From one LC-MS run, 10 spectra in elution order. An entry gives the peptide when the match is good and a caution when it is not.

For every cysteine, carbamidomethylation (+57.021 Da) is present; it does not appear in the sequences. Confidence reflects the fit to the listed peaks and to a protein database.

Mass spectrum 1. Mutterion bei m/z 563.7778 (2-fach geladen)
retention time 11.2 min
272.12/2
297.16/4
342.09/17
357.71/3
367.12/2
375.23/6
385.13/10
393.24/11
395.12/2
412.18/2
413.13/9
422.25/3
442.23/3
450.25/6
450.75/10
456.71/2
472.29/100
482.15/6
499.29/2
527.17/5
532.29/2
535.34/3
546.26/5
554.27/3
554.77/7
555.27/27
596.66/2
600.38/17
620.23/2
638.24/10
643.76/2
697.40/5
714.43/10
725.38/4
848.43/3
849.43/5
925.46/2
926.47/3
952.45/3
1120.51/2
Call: (pyro)-QDDANKPSLR
How sure: confident
Next best: none found
Fragment annotation:
342.09  b3
357.71  y6++
375.23  y3
385.13  a4
393.24  y7++
413.13  b4
442.23  y8-NH3++
450.75  y8++
472.29  y4
527.17  b5
554.77  parent-H2O++
555.27  parent-NH3++
600.38  y5
638.24  b6-NH3
697.40  y6-NH3
714.43  y6
952.45  b9

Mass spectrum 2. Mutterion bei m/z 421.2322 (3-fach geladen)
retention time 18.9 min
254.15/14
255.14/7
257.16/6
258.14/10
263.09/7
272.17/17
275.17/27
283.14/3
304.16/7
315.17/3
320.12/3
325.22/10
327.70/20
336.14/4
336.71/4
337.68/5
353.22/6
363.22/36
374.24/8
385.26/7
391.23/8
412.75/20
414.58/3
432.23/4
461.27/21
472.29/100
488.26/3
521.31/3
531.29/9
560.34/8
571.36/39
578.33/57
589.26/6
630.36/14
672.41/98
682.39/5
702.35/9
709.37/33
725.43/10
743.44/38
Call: VDKDMLVSVAGK
How sure: probable
Next best: none found
Fragment annotation:
257.16  y3-H2O
258.14  y3-NH3
275.17  y3
374.24  y4
461.27  y5
560.34  y6
589.26  b5
702.35  b6

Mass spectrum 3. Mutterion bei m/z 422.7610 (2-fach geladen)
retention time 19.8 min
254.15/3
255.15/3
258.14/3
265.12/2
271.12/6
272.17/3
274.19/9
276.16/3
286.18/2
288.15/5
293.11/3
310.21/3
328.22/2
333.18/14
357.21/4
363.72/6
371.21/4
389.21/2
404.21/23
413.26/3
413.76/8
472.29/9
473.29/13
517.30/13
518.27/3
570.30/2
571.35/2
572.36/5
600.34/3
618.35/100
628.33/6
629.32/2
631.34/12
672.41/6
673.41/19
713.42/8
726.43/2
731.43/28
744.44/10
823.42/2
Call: LLTLAGEK
How sure: confident
Next best: none found
Fragment annotation:
258.14  y2-H2O
276.16  y2
286.18  int(TLA)
310.21  b3-H2O
333.18  y3
357.21  y7-H2O++
404.21  y4
413.76  parent-H2O++
517.30  y5
600.34  y6-H2O
618.35  y6
713.42  y7-H2O
731.43  y7

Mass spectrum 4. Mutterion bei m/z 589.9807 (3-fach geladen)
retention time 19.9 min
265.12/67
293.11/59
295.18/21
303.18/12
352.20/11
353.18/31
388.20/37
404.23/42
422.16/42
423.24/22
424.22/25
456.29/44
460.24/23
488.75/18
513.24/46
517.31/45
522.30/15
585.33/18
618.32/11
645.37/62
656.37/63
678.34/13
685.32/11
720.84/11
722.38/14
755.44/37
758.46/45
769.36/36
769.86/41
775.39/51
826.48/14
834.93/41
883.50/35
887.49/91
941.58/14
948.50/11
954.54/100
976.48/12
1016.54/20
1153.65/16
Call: VSQYHPDPDLDIIKK
How sure: possible
Next best: none found
Fragment annotation:
834.93  y14++
941.58  y8
1153.65  y10

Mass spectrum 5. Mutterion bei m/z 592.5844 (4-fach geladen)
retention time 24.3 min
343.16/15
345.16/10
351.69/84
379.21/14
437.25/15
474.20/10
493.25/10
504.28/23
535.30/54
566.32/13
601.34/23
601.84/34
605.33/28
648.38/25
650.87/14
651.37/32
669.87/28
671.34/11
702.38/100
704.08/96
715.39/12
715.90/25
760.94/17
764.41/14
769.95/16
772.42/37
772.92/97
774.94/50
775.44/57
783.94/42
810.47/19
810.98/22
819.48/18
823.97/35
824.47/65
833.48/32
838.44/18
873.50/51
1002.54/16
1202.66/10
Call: EQPRPLPVERPGPLVPTSLER
How sure: probable
Next best: none found
Fragment annotation:
351.69  y6++
493.25  b4-H2O
504.28  y4
601.84  b10++
605.33  y5
669.87  b12-H2O++
702.38  y6
704.08  y19+++
774.94  b14-H2O++
775.44  y14++
783.94  b14++
823.97  y15++
824.47  b15-H2O++
833.48  b15++
873.50  b16-NH3++
1202.66  b10
Looks chimeric with: VMNEVAKEPQLGVFGR (3+), giving b3 345.16, y3 379.21, b4 474.20, y5 535.30, y6 648.38, y9 1002.54

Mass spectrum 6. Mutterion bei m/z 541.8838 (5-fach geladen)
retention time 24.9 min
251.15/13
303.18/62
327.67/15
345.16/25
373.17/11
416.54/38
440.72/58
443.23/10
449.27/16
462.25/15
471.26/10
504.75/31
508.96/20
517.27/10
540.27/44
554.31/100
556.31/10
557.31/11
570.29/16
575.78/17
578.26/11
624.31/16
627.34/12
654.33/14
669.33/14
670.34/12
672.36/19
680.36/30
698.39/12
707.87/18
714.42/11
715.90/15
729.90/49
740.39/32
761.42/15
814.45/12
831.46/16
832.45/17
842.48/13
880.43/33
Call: AKQDLAAWLPHAGVPAAGAPEHVDQR
How sure: confident
Next best: none found
Fragment annotation:
303.18  y2
327.67  y5++
416.54  y12+++
440.72  y7++
443.23  b4
462.25  int(PHAGV)
504.75  y9++
517.27  y4
540.27  y10++
556.31  b5
570.29  y17+++
575.78  y11++
578.26  int(PEHVD)
624.31  y12++
627.34  b6
654.33  y5
680.36  b13++
698.39  b7
729.90  b14++
880.43  y7

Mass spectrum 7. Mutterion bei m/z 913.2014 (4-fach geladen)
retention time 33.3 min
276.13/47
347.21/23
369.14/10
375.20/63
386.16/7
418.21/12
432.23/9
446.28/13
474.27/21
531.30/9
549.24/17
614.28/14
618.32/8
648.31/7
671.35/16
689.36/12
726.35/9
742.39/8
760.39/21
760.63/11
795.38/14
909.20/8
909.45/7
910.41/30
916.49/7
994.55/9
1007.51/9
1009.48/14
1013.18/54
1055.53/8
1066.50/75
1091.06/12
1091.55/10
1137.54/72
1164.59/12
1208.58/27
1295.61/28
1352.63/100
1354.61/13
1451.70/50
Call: (pyro)-QGAEVELPDAESLFANQVVLLKDETNPSHTAMGR
How sure: possible
Next best: none found
Fragment annotation:
369.14  b4
1055.53  y19++
1091.06  y20++
1164.59  y21++
1451.70  b14-H2O
Looks chimeric with: GAFVVGSAAGVDFVMGDAR (2+), giving b3 276.13, b4 375.20, y4 418.21, b5 474.27, y5 549.24, b7 618.32, y6 648.31, b8 689.36, y7 795.38, y8 910.41, b11 916.49, y9 1009.48, y10 1066.50, y11 1137.54, y12 1208.58, y13 1295.61, y14 1352.63

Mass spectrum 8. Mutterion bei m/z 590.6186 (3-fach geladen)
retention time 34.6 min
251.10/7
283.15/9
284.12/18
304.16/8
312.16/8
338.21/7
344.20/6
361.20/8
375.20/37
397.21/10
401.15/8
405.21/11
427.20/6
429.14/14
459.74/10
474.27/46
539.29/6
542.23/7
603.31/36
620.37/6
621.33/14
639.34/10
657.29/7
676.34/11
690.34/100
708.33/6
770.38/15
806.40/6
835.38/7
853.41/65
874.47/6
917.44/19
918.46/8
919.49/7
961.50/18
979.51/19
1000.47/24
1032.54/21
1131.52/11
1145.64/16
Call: EILGPEMFYSEVAER
How sure: confident
Next best: none found
Fragment annotation:
251.10  int(YS)
284.12  int(GPE)
304.16  y2
338.21  b3-H2O
375.20  y3
397.21  int(LGPE)
427.20  y7++
474.27  y4
603.31  y5
621.33  b6-H2O
639.34  b6
690.34  y6
770.38  b7
853.41  y7
917.44  b8
1000.47  y8
1131.52  y9

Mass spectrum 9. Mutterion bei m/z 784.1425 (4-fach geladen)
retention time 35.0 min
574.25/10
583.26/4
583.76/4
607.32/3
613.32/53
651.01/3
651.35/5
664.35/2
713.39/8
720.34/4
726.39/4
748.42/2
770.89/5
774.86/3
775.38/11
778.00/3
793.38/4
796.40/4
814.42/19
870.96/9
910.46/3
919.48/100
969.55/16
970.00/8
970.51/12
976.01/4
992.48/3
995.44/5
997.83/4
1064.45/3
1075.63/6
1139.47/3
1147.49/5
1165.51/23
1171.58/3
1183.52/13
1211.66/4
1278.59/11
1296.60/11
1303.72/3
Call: AAEDAVHVDSSTIPLSDVVHGMESEILRR
How sure: probable
Next best: none found
Fragment annotation:
583.26  b12-H2O++
613.32  y16+++
651.01  y17+++
651.35  y17+++ iso1
713.39  y12++
770.89  y13++
775.38  b8-H2O
793.38  b8
814.42  y14++
870.96  y15++
919.48  y16++
976.01  y17++
995.44  b10
997.83  y27+++
1064.45  b11-H2O
1165.51  b12-H2O
1183.52  b12
1278.59  b13-H2O
1296.60  b13

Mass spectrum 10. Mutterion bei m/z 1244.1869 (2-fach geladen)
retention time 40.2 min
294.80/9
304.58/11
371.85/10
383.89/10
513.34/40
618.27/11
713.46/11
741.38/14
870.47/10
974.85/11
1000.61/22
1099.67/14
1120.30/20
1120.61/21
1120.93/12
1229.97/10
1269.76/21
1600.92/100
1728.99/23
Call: VTLSDGSVQPYAGLVSSISLPGLVK
How sure: probable
Next best: none found
Fragment annotation:
513.34  y5
713.46  y7
741.38  b8-H2O
1000.61  y10
1099.67  y11
1269.76  y13
1600.92  y16
1728.99  y17

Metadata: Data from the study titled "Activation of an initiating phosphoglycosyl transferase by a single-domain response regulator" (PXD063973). The biological source of the sample is Myxococcus xanthus DK 1622. Sample details: strain: DK1622 background; material: cells. The digestion used trypsin. Tandem mass spectra were obtained on Orbitrap Exploris 480 by means of HCD fragmentation.